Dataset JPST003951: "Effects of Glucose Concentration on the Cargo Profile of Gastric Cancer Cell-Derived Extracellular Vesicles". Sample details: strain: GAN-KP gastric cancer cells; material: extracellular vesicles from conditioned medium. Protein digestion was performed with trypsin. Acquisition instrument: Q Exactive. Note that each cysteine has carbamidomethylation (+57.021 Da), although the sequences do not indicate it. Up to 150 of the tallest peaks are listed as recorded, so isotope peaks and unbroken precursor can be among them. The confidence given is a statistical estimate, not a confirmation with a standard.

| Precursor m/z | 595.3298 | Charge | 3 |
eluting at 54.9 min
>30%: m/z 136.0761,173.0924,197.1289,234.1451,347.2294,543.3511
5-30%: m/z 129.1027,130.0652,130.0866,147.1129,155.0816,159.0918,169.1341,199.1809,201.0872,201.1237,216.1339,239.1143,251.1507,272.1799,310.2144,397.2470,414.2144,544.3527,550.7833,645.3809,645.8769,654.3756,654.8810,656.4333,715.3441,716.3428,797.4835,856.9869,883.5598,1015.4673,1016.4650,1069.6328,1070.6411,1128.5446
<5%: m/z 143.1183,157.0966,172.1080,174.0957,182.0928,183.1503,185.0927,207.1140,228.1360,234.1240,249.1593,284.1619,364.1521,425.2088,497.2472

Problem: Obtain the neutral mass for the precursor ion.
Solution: 1782.968 Da, from (m/z − 1.00728) × 3.

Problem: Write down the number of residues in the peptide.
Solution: Its length is 16 residues.

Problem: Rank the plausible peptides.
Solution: AEYLHTWGGLLPVISK - very strong

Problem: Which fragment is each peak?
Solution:
- y1-H2O, 129.1027
- y1-NH3, 130.0866
- immonium Y, 136.0761
- y1, 147.1129
- immonium W, 159.0918
- int. PV-CO, 169.1341
- a2, 173.0924
- a2 iso1, 174.0957
- int. PV, 197.1289
- b2, 201.0872
- int. IS, 201.1237
- y2-H2O, 216.1339
- int. GGL, 228.1360
- y2, 234.1451
- int. HT, 239.1143
- int. LH, 251.1507
- y5^2, 272.1799
- int. LPV, 310.2144
- y3, 347.2294
- b3, 364.1521
- int. PVIS, 397.2470
- int. YLH, 414.2144
- y5, 543.3511
- y5 iso1, 544.3527
- y12-H2O^2, 645.3809
- y12-NH3^2, 645.8769
- y12^2, 654.3756
- y12^2 iso1, 654.8810
- y6, 656.4333
- b6, 715.3441
- b6 iso1, 716.3428
- y15^2, 856.9869
- y9, 883.5598
- b9, 1015.4673
- b9 iso1, 1016.4650
- y10, 1069.6328
- b10, 1128.5446

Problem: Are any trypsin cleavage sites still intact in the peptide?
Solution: There are none.

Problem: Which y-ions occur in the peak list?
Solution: y1, y2, y3, y5, y6, y9, y10, y12 and y15.

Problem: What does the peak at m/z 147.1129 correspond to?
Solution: mz=147.1129; ion=y1; description=the last residue (K), charge 1+

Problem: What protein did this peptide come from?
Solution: Ectonucleotide pyrophosphatase/phosphodiesterase family member 1 (Enpp1, P06802), residues 204 to 219.